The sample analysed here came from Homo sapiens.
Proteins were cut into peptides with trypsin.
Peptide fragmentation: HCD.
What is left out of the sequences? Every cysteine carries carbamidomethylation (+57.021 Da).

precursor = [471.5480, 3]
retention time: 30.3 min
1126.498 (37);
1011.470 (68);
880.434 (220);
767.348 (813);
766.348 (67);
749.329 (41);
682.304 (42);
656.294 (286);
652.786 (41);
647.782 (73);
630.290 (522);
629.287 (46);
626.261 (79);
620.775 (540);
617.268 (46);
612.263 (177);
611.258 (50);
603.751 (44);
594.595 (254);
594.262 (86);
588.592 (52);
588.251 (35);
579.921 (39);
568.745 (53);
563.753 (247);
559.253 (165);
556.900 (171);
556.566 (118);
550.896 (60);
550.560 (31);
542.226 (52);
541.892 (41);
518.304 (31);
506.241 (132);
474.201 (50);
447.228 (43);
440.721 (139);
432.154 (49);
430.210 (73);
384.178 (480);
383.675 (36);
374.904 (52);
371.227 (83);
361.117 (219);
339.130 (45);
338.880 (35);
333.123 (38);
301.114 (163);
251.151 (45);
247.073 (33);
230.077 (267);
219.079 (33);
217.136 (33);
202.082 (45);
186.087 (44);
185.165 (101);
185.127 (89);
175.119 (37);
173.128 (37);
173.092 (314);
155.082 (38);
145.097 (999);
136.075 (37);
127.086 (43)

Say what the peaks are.
y1 +R(+10) 185.127 | y3 +NM 430.210 | y4 +E 559.253 | y5 +A 630.290 | y6 +H 767.348 | y6²⁺ 384.178 | y7 +I 880.434 | y7²⁺ 440.721 | y8 +M 1011.470 | y8²⁺ 506.241 | y9 +D 1126.498 | y9²⁺ 563.753 | y10²⁺ +N 620.775 | y11²⁺ +A 656.294 | b2 +TA 173.092 | y4-NH3 542.226 | y11-NH3²⁺ 647.782 | b2-H2O 155.082 | a2 145.097 | int AN 186.087 | int ND-CO 202.082 | int DM-CO 219.079 | int ND 230.077 | int DM 247.073 | int IH 251.151 | int AND 301.114 | int NDM 361.117 | int ANDM 432.154 | int NDMI 474.201

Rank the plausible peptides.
{"TANDMIHAENMR(+10)": "high, 99%"}

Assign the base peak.
m/z 145.097 corresponds to a2, i.e. the first 2 residues (TA), charge 1+, minus CO.

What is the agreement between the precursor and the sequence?
The calculated m/z is 471.5477, so the error is +0.7 ppm.